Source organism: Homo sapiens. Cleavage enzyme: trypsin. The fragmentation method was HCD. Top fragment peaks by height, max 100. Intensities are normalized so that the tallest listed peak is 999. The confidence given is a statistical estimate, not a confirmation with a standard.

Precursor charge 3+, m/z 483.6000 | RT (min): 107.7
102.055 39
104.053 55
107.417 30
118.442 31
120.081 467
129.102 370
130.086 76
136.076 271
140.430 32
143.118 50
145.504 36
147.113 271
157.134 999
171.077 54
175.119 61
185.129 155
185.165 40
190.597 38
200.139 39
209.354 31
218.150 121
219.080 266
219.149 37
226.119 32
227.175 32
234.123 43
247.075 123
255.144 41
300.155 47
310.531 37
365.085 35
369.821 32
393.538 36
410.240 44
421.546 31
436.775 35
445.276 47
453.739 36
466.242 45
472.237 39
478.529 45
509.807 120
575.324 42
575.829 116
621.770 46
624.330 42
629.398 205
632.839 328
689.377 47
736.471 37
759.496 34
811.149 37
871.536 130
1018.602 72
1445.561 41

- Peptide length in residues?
  Its length is 13 residues.

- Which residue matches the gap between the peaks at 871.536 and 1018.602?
  It works out to 147.066, which fits phenylalanine (F) (residue mass 147.068).

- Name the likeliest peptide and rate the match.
  AIDMFNKAINLAK (90%)

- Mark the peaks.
  Imm-M 104.053, Imm-F 120.081, y1-H2O 129.102, y1-NH3 130.086, y1 147.113, a2 157.134, b2 185.129, y2-H2O 200.139, y2 218.150, internal-DM-CO 219.080, internal-DM 247.075, b3 300.155, y4 445.276, y9++ 509.807, y10++ 575.324, y11-NH3++ 624.330, y6 629.398, y11++ 632.839, y12++ 689.377, y8 871.536, y9 1018.602